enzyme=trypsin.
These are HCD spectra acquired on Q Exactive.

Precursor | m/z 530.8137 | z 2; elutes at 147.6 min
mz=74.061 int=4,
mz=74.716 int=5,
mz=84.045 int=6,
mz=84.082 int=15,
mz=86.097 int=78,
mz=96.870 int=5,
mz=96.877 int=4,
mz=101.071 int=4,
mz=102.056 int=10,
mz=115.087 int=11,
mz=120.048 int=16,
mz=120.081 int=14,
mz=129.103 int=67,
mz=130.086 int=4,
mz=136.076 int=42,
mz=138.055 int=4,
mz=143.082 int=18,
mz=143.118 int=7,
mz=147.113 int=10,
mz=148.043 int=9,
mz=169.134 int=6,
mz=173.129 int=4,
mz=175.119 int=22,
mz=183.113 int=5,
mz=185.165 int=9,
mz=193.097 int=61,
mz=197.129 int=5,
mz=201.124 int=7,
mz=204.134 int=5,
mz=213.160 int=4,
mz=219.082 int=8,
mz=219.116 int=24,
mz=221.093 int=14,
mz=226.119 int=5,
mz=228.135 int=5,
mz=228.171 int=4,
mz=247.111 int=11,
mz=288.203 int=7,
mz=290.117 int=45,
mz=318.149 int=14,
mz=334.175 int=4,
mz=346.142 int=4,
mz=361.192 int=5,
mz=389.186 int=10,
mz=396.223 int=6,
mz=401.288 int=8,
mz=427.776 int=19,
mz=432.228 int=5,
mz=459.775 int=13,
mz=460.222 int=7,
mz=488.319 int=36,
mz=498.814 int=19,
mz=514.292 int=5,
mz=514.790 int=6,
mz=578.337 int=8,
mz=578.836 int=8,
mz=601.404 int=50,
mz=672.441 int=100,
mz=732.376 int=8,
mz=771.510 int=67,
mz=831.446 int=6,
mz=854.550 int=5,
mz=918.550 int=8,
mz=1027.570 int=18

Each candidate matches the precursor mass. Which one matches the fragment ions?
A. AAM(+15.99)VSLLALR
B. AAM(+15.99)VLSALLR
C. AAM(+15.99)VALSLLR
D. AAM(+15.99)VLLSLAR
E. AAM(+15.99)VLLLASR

Answer: C (AAM(+15.99)VALSLLR).

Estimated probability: 99%
Matched peaks: 86.10 immonium L/I, 115.09 a(2)+, 143.08 b(2)+, 173.13 LS-CO internal, 175.12 y(1)+, 183.11 LS-H2O internal, 201.12 LS internal, 219.08 AM(+15.99) internal, 219.12 M(+15.99)V-CO internal, 226.12 b(3)-CH4SO+, 247.11 M(+15.99)V internal, 288.20 y(2)+, 290.12 b(3)+, 318.15 AM(+15.99)V internal, 361.19 a(4)+, 389.19 b(4)+, 396.22 b(5)-CH4SO+, 401.29 y(3)+, 427.78 y(8)-CH4SO++, 432.23 a(5)+, 459.78 y(8)++, 460.22 b(5)+, 488.32 y(4)+, 498.81 prec-CH4SO++, 601.40 y(5)+, 672.44 y(6)+, 771.51 y(7)+, 854.55 y(8)-CH4SO+, 918.55 y(8)+